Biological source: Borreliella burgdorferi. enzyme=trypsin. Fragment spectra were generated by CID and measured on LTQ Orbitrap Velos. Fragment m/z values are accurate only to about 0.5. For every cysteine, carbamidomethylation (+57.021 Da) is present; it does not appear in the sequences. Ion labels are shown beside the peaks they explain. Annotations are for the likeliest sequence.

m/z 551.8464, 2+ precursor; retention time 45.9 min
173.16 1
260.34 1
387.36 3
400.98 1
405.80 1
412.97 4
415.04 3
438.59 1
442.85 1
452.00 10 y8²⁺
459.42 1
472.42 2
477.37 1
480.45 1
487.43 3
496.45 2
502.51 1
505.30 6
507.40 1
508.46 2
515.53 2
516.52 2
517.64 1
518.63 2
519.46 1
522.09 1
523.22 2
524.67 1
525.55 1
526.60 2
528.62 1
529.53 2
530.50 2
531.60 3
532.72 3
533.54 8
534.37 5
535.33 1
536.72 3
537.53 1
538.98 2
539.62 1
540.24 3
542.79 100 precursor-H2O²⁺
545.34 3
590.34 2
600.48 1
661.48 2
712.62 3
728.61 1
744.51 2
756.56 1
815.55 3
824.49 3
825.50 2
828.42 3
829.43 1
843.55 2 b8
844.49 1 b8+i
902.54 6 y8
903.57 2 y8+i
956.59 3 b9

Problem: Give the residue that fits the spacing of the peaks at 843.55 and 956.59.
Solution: Observed difference: 113.04. Matching residue: leucine or isoleucine (L/I). Residue mass: 113.08.

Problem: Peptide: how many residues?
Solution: It contains 10 residues.

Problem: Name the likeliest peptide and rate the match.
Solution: SLSSQKLVLK
Confidence: 99%